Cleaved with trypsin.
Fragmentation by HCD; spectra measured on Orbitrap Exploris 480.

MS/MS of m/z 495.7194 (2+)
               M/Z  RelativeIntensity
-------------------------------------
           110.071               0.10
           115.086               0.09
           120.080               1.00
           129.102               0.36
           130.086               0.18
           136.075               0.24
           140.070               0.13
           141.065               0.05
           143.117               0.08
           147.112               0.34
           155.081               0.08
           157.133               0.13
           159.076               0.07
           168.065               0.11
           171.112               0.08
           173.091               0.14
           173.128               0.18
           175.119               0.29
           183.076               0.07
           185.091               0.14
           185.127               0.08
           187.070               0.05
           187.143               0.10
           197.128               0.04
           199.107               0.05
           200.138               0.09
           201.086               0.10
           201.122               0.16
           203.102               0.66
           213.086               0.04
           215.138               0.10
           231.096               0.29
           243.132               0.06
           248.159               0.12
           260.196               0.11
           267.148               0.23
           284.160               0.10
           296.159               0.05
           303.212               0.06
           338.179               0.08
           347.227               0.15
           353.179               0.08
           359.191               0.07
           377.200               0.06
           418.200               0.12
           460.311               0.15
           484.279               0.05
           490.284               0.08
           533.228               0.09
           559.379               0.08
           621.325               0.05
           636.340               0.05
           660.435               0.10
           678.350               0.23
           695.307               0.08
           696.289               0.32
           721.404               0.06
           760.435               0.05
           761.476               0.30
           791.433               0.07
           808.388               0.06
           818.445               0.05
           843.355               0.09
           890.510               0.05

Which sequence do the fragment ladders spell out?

Precursor at m/z 495.7194 and 2+, hence neutral mass 989.424 Da.

Reading from the C-terminal end, the y series starts at water plus a proton (19.018):
y1 175.119: +156.101 = R
y3 418.200: +243.081 = perhaps D + Q, or E + N, or G + W (order unknown)
y4 533.228: +115.028 = D
y5 696.289: +163.061 = Y
y6 843.355: +147.066 = F
MH+ - last y ion: 147.08 = F

From these steps alone: FFYD(243.081 Da)R.

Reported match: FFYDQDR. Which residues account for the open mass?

243.081: QD, 243.086 by calculation
Calculated mass 989.424 Da; observed 989.424 Da.

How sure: very high, 98%
Assigned peaks: immonium F = 120.080 | immonium Y = 136.075 | y1 = 175.119 | a2 = 267.148 | y3 = 418.200 | y4 = 533.228 | y5 = 696.289 | y6 = 843.355